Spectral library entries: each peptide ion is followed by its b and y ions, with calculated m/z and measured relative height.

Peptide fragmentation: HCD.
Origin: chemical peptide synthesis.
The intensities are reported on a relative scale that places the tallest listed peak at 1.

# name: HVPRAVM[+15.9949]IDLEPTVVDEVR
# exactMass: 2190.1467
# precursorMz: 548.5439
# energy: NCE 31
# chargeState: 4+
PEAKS
518.257   1.00 = y4
518.274   1.00 = b9++
617.325   0.83 = y5
639.337   0.72 = b11++
237.135   0.59 = b2
574.816   0.37 = b10++
716.394   0.36 = y6
274.187   0.22 = y2
403.230   0.20 = y3
457.751   0.18 = y8++
817.441   0.16 = y7
914.494   0.15 = y8
175.119   0.09 = y1
404.218   0.08 = b7++
561.326   0.06 = b5
1277.667   0.06 = b11
1035.540   0.06 = b9
738.387   0.06 = b13++
309.166   0.05 = y5++
1043.537   0.05 = y9
460.760   0.04 = b8++
687.864   0.03 = b12++
1148.625   0.02 = b10
492.594   0.02 = b13+++
807.429   0.02 = b7
345.852   0.02 = b9+++
660.394   0.02 = b6
692.870   0.02 = y12++
358.701   0.02 = y6++
920.513   0.01 = b8
330.701   0.01 = b6++

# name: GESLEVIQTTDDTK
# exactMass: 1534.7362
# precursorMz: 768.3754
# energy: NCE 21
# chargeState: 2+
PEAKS
921.452   1.00 = y8
808.368   0.72 = y7
680.310   0.52 = y6
1020.521   0.46 = y9
1149.563   0.43 = y10
615.298   0.39 = b6
728.383   0.36 = b7
147.113   0.21 = y1
856.441   0.21 = b8
274.103   0.20 = b3
675.343   0.20 = y12++
579.262   0.18 = y5
516.230   0.17 = b5
387.187   0.16 = b4
478.214   0.12 = y4
248.160   0.11 = y2

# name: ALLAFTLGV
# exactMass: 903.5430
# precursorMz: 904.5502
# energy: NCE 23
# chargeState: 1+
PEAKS
617.366   1.00 = b6
730.450   0.80 = b7
787.471   0.38 = b8
516.318   0.37 = b5
369.250   0.28 = b4
536.308   0.27 = y5
298.213   0.12 = b3
389.239   0.11 = y4
607.345   0.11 = y6
288.192   0.07 = y3
720.429   0.07 = y7
185.128   0.02 = b2

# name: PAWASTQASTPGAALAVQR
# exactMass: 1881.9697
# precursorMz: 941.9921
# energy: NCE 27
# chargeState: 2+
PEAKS
882.516   1.00 = y9
1070.595   0.58 = y11
1141.632   0.57 = y12
426.214   0.37 = b4
1457.771   0.36 = y15
1269.691   0.31 = y13
1370.739   0.27 = y14
355.176   0.25 = b3
742.352   0.23 = b7
513.246   0.21 = b5
813.389   0.19 = b8
983.563   0.14 = y10
657.404   0.13 = y6
175.119   0.13 = y1
1528.808   0.13 = y16
586.367   0.10 = y5
169.097   0.10 = b2
402.246   0.09 = y3
303.178   0.08 = y2

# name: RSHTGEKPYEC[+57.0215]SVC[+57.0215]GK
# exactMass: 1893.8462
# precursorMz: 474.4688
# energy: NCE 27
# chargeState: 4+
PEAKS
710.296   1.00 = y6
381.199   0.99 = b3
550.265   0.97 = y5
364.165   0.96 = y3
757.834   0.81 = y13++
707.310   0.64 = y12++
463.233   0.55 = y4
147.113   0.52 = y1
241.627   0.46 = b4++
191.103   0.45 = b3++
505.559   0.41 = y13+++
1099.455   0.37 = y9
395.860   0.33 = b10+++
593.286   0.32 = b10++
204.134   0.30 = y2
583.587   0.30 = b15+++
839.339   0.29 = y7
449.203   0.23 = b11+++
355.652   0.23 = y6++
716.817   0.23 = b12++
244.140   0.23 = b2
766.352   0.21 = b13++
614.278   0.17 = y10++
528.765   0.16 = b9++
270.138   0.16 = b5++